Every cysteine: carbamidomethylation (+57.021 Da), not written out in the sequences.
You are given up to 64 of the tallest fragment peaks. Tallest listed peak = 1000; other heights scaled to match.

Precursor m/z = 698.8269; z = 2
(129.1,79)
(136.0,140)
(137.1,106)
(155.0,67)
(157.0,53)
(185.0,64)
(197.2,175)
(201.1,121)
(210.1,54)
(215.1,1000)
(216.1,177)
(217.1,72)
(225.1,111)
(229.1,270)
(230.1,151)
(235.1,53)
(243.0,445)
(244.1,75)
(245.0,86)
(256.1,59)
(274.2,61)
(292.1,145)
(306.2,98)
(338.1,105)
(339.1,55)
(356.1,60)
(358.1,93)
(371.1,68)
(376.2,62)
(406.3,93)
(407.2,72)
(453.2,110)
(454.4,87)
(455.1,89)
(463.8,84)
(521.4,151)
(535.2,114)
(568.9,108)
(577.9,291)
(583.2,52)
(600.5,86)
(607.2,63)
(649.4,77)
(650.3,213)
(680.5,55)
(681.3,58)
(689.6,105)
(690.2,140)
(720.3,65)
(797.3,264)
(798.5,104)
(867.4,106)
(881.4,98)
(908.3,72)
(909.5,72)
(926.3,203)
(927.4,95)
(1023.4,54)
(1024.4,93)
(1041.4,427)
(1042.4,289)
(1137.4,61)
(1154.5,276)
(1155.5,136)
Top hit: EILDEFDENHK[Label:13C(6)15N(2)]
Confidence: 99%
Other candidates: none
PTMs: a heavy SILAC label on K11; Elemental formula: C54[13C]6H89N13[15N]2O23; Share of listed intensity explained: 63%; Backbone bonds with an ion: 9 of 10; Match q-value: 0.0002; From protein: Tryptophan synthase (TRP5, P00931); Taxon: Saccharomyces cerevisiae; Precursor neutral mass: 1395.639 Da
Peak identities:
- y1, 155.0
- a2, 215.1
- b2-H2O, 225.1
- b2, 243.0
- y2-H2O, 274.2
- y2, 292.1
- b3-H2O, 338.1
- b3, 356.1
- y3, 406.3
- b4-H2O, 453.2
- y7(2+), 463.8
- y8(2+), 521.4
- y4, 535.2
- y9-H2O(2+), 568.9
- y9(2+), 577.9
- b5-NH3, 583.2
- y5, 650.3
- precursor-H2O(2+), 689.6
- y6, 797.3
- y6+i, 798.5
- y7-H2O, 908.3
- y7-NH3, 909.5
- y7, 926.3
- y7+i, 927.4
- y8-H2O, 1023.4
- y8, 1041.4
- y8+i, 1042.4
- y9-NH3, 1137.4
- y9, 1154.5
- y9+i, 1155.5

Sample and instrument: Biological source: Saccharomyces cerevisiae. Recorded for this sample: material: chromatin fraction. The protein sample was treated with trypsin for digestion. Measured on Orbitrap Fusion (HCD). Fragment m/z values are accurate only to about 0.5.